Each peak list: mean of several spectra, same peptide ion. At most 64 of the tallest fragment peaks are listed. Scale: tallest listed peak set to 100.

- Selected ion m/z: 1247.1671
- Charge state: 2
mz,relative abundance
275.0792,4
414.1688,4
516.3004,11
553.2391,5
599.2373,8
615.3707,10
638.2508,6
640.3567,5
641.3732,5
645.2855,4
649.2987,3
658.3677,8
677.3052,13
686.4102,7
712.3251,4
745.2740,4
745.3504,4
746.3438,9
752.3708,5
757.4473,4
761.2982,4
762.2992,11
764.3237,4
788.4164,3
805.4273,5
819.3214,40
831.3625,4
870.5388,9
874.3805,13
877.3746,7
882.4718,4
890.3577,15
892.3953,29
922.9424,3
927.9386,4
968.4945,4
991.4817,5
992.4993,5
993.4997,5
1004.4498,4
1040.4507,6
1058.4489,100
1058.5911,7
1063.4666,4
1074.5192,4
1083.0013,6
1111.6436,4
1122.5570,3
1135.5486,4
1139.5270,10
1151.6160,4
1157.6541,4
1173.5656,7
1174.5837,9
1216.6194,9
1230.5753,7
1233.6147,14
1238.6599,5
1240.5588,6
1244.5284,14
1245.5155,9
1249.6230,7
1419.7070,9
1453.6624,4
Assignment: LDSTM(+15.99)ISQPAIYVTSLAAVEVLR (confident)
Mods: oxidation on M5
Bonds covered: 11 of 22
Ion assignments: 516.3004: y4, 615.3707: y5, 686.4102: y6, 757.4473: y7, 870.5388: y8, 1058.5911: y10, 1157.6541: y11, 677.3052: b6, 764.3237: b7, 892.3953: b8, 1173.5656: b11, 746.3438: b7-H2O, 874.3805: b8-H2O, 1238.6599: prec-NH3^2, 1174.5837: b11 iso1

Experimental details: Origin (species): Zea mays. Fragmented using CID.